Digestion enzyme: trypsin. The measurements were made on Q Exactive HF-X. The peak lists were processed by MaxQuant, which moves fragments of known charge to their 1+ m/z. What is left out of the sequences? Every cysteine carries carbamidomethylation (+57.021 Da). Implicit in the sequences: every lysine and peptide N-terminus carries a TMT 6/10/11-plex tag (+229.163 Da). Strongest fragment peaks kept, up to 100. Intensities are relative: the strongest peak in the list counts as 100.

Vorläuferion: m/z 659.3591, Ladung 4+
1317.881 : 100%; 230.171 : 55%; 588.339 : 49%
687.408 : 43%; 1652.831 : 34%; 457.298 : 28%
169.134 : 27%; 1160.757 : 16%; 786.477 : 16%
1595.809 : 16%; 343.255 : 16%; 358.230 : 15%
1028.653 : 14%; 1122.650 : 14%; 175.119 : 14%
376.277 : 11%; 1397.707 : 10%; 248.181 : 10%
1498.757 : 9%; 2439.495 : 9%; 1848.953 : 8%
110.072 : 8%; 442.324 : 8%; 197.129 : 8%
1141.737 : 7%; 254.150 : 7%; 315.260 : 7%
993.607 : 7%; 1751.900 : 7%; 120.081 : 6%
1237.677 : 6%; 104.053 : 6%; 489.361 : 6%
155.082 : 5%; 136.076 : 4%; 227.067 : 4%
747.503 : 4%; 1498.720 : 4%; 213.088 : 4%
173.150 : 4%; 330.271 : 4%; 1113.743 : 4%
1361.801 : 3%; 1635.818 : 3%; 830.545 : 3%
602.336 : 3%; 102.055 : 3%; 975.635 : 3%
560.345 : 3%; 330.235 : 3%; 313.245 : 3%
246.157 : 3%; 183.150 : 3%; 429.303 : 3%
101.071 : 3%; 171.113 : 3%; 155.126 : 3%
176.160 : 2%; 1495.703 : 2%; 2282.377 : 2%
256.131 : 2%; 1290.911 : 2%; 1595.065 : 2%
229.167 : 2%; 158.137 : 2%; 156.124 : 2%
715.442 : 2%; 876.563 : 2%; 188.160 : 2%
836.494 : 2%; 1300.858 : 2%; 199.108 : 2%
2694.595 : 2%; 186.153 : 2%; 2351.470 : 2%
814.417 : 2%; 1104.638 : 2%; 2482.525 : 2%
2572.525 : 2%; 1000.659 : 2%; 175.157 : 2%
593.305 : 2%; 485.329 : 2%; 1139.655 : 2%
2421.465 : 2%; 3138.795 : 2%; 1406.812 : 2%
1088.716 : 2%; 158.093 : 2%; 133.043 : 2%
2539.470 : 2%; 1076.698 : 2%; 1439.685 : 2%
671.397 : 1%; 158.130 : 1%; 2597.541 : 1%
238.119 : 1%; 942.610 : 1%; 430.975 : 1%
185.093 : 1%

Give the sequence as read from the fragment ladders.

The precursor is at m/z 659.3591, its charge is 4+, and its neutral mass is 2633.407 Da.

y series (read from the C-terminus; start 19.018, water plus a proton):
y1 175.119: +156.101 = R
y? 830.545: +655.426 = an unassigned stretch
y? 993.607: +163.062 = Y
y? 1122.650: +129.043 = E
y? 1237.677: +115.027 = D
y? 1397.707: +160.030 = C(+57.02)
y? 1498.757: +101.050 = T
y? 1595.809: +97.052 = P
y? 1652.831: +57.022 = G
y? 1751.900: +99.069 = V
y? 1848.953: +97.053 = P
Delta (MH+ - last y): 785.46 = an unassigned stretch

In the b series, reading runs from the N-terminus and begins at a proton (1.007):
b1 358.230: +357.223 = Q with the terminal +229.16
b2 457.298: +99.068 = V
b3 588.339: +131.041 = M
b4 687.408: +99.069 = V
b5 786.477: +99.069 = V

Reading, N- to C-terminus: QVMVVPVGPTCDEY[gap 655.426]R (unresolved stretches are given as masses).

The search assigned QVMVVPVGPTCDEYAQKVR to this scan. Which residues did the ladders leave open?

655.426 Da is AQK(+229.16)V, whose residues add up to 655.422.
Total: 2633.408 Da calculated, 2633.407 Da from the precursor.

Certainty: very high
Annotated peaks: 101.071 is immonium Q, 102.055 is immonium E, 104.053 is immonium M, 133.043 is immonium C(cam), 136.076 is immonium Y, 155.082 is int GP, 158.093 is y1-NH3, 169.134 is int VP-CO, 171.113 is int PT-CO, 175.119 is y1, 197.129 is int VP, 199.108 is int PT, 230.171 is tag ion, 238.119 is int GPT-H2O, 254.150 is int PVG, 256.131 is int GPT, 330.235 is a1, 358.230 is b1, 429.303 is a2, 457.298 is b2, 560.345 is a3, 588.339 is b3, 687.408 is b4, 786.477 is b5, 830.545 is y5, 993.607 is y6, 1104.638 is y7-H2O, 1122.650 is y7, 1237.677 is y8, 1397.707 is y9, 1498.757 is y10, 1595.809 is y11, 1635.818 is y12-NH3, 1652.831 is y12, 1751.900 is y13, 1848.953 is y14